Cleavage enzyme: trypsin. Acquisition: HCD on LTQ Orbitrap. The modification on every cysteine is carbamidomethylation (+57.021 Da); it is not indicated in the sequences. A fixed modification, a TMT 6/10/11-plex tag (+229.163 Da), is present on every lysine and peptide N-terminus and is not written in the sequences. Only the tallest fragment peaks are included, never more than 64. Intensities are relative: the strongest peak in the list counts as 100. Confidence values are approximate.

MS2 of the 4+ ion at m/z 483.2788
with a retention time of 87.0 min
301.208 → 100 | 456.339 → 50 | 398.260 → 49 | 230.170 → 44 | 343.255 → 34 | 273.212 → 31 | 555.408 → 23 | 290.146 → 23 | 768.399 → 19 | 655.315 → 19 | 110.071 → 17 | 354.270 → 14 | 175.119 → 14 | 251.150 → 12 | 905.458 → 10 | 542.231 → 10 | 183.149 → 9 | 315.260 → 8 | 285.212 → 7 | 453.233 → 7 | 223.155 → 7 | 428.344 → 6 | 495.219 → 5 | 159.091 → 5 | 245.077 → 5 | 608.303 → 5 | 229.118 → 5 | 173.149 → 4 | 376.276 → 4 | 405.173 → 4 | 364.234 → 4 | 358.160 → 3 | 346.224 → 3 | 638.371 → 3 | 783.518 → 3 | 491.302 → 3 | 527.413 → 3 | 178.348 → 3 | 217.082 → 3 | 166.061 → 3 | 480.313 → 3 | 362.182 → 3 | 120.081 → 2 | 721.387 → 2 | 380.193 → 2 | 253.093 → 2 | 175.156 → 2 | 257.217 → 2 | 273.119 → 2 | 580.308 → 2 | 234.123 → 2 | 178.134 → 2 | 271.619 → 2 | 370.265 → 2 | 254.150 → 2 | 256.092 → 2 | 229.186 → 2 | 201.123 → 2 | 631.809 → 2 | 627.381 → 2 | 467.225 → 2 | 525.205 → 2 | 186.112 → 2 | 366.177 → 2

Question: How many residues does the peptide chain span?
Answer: Residues: 14.

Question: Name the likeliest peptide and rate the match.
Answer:
1. LIVLDEIHLLHDDR 0.99

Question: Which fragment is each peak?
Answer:
ion	m/z
imm H	110.071
y1	175.119
internal LD-CO	201.123
internal DE-CO	217.082
internal IH-CO	223.155
internal LD	229.118
whole tag	230.170
internal DE	245.077
internal IH	251.150
internal HD	253.093
y4^2	271.619
y2-NH3	273.119
y2	290.146
a1	315.260
b1	343.255
internal LDE	358.160
internal EIH-H2O	362.182
internal IHL	364.234
internal LHD	366.177
internal EIH	380.193
y3	405.173
a2	428.344
y7^2	453.233
b2	456.339
internal DEIH	495.219
y4-NH3	525.205
a3	527.413
y4	542.231
b3	555.408
y10^2	631.809
y5	655.315
y6	768.399
b5	783.518
y7	905.458